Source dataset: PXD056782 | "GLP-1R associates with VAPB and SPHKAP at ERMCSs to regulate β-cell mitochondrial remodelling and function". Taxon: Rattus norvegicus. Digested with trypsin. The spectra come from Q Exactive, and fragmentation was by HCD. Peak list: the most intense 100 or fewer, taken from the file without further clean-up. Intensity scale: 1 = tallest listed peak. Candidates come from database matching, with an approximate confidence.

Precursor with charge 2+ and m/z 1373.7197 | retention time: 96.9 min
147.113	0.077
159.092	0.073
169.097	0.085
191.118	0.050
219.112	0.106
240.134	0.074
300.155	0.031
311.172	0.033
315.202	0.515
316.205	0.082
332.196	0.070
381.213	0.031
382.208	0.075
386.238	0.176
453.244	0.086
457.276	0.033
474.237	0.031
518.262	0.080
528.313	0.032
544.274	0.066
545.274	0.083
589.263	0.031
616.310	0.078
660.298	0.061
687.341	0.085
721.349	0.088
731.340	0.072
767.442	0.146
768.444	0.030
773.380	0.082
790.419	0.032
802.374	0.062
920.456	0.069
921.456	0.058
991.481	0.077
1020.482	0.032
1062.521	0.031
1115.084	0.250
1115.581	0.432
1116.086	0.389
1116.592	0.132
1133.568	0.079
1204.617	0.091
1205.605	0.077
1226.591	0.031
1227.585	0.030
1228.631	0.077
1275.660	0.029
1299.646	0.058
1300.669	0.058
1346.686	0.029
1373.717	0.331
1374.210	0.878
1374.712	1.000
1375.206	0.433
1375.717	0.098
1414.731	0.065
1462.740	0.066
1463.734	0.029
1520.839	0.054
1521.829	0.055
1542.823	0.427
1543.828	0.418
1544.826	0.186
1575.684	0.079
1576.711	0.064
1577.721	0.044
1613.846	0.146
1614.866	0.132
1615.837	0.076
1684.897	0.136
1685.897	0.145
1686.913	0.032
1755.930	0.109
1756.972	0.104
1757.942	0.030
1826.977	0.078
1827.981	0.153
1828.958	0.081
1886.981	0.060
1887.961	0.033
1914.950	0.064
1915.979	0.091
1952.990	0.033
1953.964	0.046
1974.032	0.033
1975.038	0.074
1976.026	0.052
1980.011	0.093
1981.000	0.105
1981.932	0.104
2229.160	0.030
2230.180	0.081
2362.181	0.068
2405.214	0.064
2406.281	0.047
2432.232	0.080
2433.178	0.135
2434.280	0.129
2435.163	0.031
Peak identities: no ion series assigned
Best hit: none found
Observed mass: 2745.425 Da